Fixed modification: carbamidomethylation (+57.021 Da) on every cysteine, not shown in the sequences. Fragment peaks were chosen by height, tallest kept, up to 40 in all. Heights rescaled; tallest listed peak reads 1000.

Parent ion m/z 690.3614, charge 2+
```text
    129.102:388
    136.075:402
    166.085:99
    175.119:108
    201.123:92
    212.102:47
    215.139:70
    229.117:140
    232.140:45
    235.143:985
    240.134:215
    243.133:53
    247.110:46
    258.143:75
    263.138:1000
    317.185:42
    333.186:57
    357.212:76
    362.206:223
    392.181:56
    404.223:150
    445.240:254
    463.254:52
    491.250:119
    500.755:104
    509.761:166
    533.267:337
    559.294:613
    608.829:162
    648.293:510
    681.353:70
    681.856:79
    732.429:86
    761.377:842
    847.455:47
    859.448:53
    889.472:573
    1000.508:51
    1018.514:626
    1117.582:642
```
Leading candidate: YVVEKLDEATGR - 99%
PTMs: none
Chemical formula: C60H98N16O21
Monoisotopic mass: 1378.7092 Da
Ion assignments: 175.12 y1+, 232.14 y2+, 333.19 y3+, 404.22 y4+, 533.27 y5+, 648.29 y6+, 761.38 y7+, 889.47 y8+, 445.24 y8++, 1018.51 y9+, 509.76 y9++, 1117.58 y10+, 559.29 y10++, 608.83 y11++, 263.14 b2+, 362.21 b3+, 491.25 b4+, 732.43 b6+, 847.46 b7+, 1000.51 y9-H2O+, 500.76 y9-H2O++, 235.14 a2+, 463.25 a4+, 681.35 parent-H2O++, 201.12 internal-VE-CO, 229.12 internal-VE, 240.13 internal-EK-H2O, 258.14 internal-EK, 357.21 internal-VEK, 136.08 immonium Y, 681.86 parent-H2O++ isotope

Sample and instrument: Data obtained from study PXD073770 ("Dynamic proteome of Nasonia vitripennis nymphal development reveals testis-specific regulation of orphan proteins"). Material from Nasonia vitripennis was analysed. Enzyme used for proteolysis: trypsin. Instrument for these spectra: Q Exactive HF.